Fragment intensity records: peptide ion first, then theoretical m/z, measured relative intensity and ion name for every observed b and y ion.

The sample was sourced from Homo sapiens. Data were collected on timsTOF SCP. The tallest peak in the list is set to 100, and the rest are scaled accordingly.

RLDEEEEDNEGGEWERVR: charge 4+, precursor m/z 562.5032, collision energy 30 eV
274.187 53 y2
280.169 42 y4^2
373.209 35 y5^2
385.219 23 b3
430.288 29 y3
437.730 54 y6^2
451.199 28 b7^2
466.241 43 y7^2
494.752 65 y8^2
514.262 88 b4
559.273 78 y9^2
559.331 35 y4
616.294 100 y10^2
630.255 25 b10^2
643.305 100 b5
673.808 81 y11^2
738.329 36 y12^2
745.410 20 y5
772.347 53 b6
867.372 34 y14^2
901.390 20 b7
931.474 19 y7
1016.417 7 b8

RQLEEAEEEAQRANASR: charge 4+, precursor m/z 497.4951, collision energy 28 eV
262.151 40 y2
285.167 28 b2
333.188 32 y3
337.688 16 y6^2
364.190 28 b6^2
398.251 26 b3
401.718 55 y7^2
437.236 25 y8^2
447.231 35 y4
493.233 45 b8^2
501.757 100 y9^2
518.268 28 y5
527.294 45 b4
557.754 36 b9^2
566.279 54 y10^2
630.800 38 y11^2
656.336 25 b5
666.319 21 y12^2
727.373 45 b6
730.840 36 y13^2
770.871 30 b13^2
795.361 23 y14^2
856.416 18 b7
1114.501 13 b9

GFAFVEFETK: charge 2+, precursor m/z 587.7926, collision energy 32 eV
276.134 61 b3
377.203 65 y3
524.271 100 y4
653.314 55 y5
752.383 51 y6
899.451 43 y7
970.488 40 y8

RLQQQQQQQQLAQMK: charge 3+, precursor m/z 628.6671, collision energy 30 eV
270.192 56 b2
278.153 55 y2
327.688 58 b5^2
391.717 52 b6^2
398.251 45 b3
406.212 55 y3
477.249 48 y4
487.758 56 y8^2
519.776 66 b8^2
526.310 100 b4
583.805 58 b9^2
590.333 41 y5
615.817 87 y10^2
647.834 72 b10^2
654.368 57 b5
704.376 24 b11^2
718.392 63 y6
782.427 42 b6
846.450 58 y7
910.485 54 b7
974.509 35 y8
1038.544 75 b8
1102.567 20 y9
1166.603 4 b9

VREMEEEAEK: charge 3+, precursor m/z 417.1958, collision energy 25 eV
347.193 100 y3
385.219 88 b3
476.235 58 y4
516.260 94 b4
645.302 100 b5
774.345 47 b6

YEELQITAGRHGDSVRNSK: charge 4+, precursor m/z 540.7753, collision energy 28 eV
293.113 40 b2
403.212 56 y7^2
422.156 56 b3
500.252 44 y9^2
535.240 30 b4
578.302 45 y10^2
581.299 12 b10^2
606.813 32 y11^2
642.332 50 y12^2
663.298 16 b5
678.339 30 b12^2
690.389 31 y6
692.856 100 y13^2
735.852 50 b13^2
749.398 51 y14^2
776.383 20 b6
805.416 58 y7
813.427 50 y15^2
862.438 49 y8
869.969 61 y16^2

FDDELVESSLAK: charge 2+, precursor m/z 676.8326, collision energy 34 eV
378.130 100 b3
507.172 98 b4
620.256 63 b5
634.341 43 y6
733.409 23 y7
846.493 41 y8

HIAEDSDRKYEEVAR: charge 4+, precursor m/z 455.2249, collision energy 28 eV
246.156 52 y2
251.150 29 b2
302.158 4 y5^2
322.187 72 b3
345.224 59 y3
447.738 22 y7^2
451.230 17 b4
462.712 20 b8^2
474.267 100 y4
525.788 37 y8^2
526.760 23 b9^2
566.257 37 b5
583.302 22 y9^2
603.310 71 y5
608.291 43 b10^2
626.818 42 y10^2
653.289 42 b6
672.813 21 b11^2
684.331 57 y11^2
737.334 24 b12^2
748.852 47 y12^2
766.373 35 y6
768.316 10 b7
784.371 90 y13^2
822.387 14 b14^2
894.468 17 y7
1052.512 2 b9

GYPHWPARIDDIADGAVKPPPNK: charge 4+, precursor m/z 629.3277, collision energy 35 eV
340.708 90 y6^2
358.208 69 y3
405.190 73 b7^2
425.761 96 y8^2
455.204 57 b4
455.261 100 y4
547.304 55 y11^2
552.314 90 y5
641.283 45 b5
680.409 37 y6
711.352 17 b12^2
779.477 34 y7
804.384 71 b14^2
937.510 67 y18^2
1030.521 17 b19^2

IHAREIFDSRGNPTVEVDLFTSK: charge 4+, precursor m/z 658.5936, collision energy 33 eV
251.150 100 b2
335.193 51 y3
405.224 89 y7^2
434.245 83 b7^2
469.745 67 y8^2
482.261 46 y4
595.345 53 y5
607.331 51 b5
618.330 77 y11^2
641.836 59 b11^2
698.858 83 b12^2
710.372 68 y6
720.415 25 b6
797.908 41 b14^2
809.440 35 y7
825.428 75 y15^2
847.442 63 b15^2
911.963 67 b16^2
938.483 51 y8
961.498 59 b17^2
982.510 48 b8
1037.551 69 y9
1191.108 7 y21^2

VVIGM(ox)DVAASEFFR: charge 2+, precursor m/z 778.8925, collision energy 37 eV
312.228 35 b3
322.187 57 y2
369.250 46 b4
469.256 35 y3
516.285 68 b5
598.298 21 y4
631.312 54 b6
685.330 24 y5
730.380 28 b7
756.367 76 y6
801.417 35 b8
827.405 100 y7
872.455 33 b9
926.473 31 y8
959.487 29 b10
1041.500 37 y9
1188.535 10 y10
1235.598 4 b12
1245.557 38 y11
1358.641 21 y12

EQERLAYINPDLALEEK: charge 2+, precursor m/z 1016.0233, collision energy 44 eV
276.155 75 y2
405.198 72 y3
589.319 62 y5
702.403 100 y6
890.437 21 b7
914.483 99 y8
1003.521 62 b8
1028.526 48 y9
1117.564 62 b9
1329.643 86 b11

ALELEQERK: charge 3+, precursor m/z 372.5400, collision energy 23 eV
303.214 45 y2
314.171 48 b3
401.725 100 y6^2
560.315 24 y4
689.358 95 y5
802.442 52 y6
931.484 83 y7

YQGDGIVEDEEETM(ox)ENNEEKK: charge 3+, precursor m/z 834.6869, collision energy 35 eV
275.208 51 y2
292.129 67 b2
349.151 7 b3
404.250 27 y3
464.178 69 b4
521.199 31 b5
533.293 45 y4
569.756 64 y9^2
634.277 40 y10^2
634.283 69 b6
647.336 38 y5
698.798 13 y11^2
733.352 41 b7
761.379 64 y6
763.320 82 y12^2
820.833 68 y13^2
862.394 16 b8
885.355 49 y14^2
890.421 29 y7
934.889 89 y15^2
977.421 43 b9
991.431 50 y16^2
1019.942 89 y17^2
1077.455 80 y18^2
1105.966 78 y19^2
1106.464 100 b10
1169.995 60 y20^2